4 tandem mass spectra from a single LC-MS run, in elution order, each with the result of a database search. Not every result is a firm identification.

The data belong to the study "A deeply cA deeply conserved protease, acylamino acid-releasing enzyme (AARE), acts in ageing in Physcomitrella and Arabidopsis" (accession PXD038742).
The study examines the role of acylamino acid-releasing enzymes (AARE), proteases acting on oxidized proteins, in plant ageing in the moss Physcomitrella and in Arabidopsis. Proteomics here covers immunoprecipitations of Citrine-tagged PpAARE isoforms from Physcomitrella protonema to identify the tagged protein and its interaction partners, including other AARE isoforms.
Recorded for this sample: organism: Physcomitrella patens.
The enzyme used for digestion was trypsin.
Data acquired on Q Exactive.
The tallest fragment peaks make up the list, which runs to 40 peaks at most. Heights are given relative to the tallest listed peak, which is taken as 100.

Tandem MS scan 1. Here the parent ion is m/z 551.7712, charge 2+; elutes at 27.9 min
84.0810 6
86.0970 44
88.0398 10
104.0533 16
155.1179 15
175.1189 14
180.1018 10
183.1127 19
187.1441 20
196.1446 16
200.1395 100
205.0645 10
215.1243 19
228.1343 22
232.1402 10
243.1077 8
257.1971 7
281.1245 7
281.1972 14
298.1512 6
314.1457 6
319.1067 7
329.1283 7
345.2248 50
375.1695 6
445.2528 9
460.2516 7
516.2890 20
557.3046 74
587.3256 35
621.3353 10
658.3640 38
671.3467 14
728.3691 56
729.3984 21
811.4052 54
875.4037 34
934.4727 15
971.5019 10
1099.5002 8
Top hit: MGGGAAAAAAAAGR
Conf.: fairly high
Close rivals: none
Peak assignments: 175.1189 y1 +R, 232.1402 y2 +G, 445.2528 y5 +AAA, 516.2890 y6 +A, 587.3256 y7 +A, 658.3640 y8 +A, 729.3984 y9 +A, 971.5019 y13, 243.1077 internal GGGA, 104.0533 M immonium
Likely co-fragmented peptide: NIM(ox)GNPDLGR, charge 2, m/z 551.77; its peaks: 228.1343 b2, 345.2248 y3, 375.1695 b3, 460.2516 y4, 557.3046 y5, 671.3467 y6, 728.3691 y7, 875.4037 y8

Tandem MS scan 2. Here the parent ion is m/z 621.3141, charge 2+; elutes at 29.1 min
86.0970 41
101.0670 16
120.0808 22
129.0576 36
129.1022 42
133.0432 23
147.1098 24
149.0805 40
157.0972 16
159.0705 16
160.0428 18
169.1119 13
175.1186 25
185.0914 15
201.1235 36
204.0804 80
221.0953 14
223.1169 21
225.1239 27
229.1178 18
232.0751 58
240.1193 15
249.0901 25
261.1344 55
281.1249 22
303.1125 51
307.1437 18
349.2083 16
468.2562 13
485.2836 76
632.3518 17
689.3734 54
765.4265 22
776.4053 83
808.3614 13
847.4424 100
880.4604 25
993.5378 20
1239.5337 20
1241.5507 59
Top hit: M(ox)TLDFQTNKK
Conf.: fairly high
Close rivals: none
Peak assignments: 765.4265 y6, 880.4604 y7 +D, 993.5378 y8 +L, 249.0901 b2 +M(ox)T, 129.1022 y1-18, 185.0914 b2-64, 221.0953 a2, 86.0970 L/I immonium, 120.0808 F immonium

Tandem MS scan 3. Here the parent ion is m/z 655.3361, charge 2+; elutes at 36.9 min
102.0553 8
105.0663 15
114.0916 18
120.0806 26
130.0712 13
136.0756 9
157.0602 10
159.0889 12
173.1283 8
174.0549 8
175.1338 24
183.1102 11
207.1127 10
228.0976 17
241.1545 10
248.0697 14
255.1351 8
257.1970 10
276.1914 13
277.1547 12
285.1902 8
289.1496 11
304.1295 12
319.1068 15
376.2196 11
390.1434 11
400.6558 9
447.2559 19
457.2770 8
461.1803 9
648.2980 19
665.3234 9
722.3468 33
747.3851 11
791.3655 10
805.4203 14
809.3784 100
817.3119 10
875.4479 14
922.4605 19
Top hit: FSSLQEELSAAK
Conf.: fairly high
Close rivals: none
Peak assignments: 376.2196 y4, 747.3851 y7 +EEL, 875.4479 y8 +Q, 304.1295 b3-18, 207.1127 a2, 102.0553 E immonium, 120.0806 F immonium

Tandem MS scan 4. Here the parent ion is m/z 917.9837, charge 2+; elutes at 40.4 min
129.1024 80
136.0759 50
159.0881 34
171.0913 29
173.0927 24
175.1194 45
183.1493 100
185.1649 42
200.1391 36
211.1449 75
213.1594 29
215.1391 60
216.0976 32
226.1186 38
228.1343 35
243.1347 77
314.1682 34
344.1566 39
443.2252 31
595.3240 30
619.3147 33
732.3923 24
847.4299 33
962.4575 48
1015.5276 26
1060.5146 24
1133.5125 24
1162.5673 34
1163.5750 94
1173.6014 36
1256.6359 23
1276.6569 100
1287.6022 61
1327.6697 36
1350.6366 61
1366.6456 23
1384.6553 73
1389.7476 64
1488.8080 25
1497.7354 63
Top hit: LPPTWKYESATASTLVA
Conf.: medium
Close rivals: none
Peak assignments: 211.1449 b2 +LP, 595.3240 b5 +PTW, 1015.5276 b8 +KYE, 1173.6014 b10 +SA, 1256.6359 b11-18, 1327.6697 b12-18, 183.1493 a2, 136.0759 Y immonium